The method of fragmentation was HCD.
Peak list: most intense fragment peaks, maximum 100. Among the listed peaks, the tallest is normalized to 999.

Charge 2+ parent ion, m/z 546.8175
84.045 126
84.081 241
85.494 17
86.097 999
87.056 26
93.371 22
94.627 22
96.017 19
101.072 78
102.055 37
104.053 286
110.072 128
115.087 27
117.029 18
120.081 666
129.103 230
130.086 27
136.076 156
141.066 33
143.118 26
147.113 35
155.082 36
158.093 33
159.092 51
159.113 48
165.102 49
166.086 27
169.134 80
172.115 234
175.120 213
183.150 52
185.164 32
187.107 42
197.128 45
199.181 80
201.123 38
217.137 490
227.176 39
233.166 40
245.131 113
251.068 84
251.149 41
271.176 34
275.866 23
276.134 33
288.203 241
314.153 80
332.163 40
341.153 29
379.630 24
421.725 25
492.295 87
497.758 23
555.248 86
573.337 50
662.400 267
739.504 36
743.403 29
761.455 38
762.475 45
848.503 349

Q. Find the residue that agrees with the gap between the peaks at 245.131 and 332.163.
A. Observed 87.032, residue mass 87.032, matched to serine (S).

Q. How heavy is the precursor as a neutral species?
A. 1091.620 Da, obtained as 2 × (m/z − 1.00728).

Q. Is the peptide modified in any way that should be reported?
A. No modifications to list.

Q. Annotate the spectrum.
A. 86.097 [L/I immonium]; 104.053 [M immonium]; 120.081 [F immonium]; 158.093 [y(1)-NH3]; 159.113 [int. SV-CO]; 175.120 [y(1)]; 187.107 [int. SV]; 201.123 [int. LS]; 217.137 [a(2)]; 245.131 [b(2)]; 271.176 [y(2)-NH3]; 288.203 [y(2)]; 314.153 [b(3)-H2O]; 332.163 [b(3)]; 492.295 [y(4)]; 662.400 [y(6)]; 761.455 [y(7)]; 848.503 [y(8)]

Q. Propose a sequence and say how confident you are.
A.
  MLSVGLGFLR, probability 0.99

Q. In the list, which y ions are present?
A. y1, y2, y4, y6, y7 and y8.

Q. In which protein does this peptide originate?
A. Protein LYRIC (MTDH, Q86UE4), residues 24 to 33.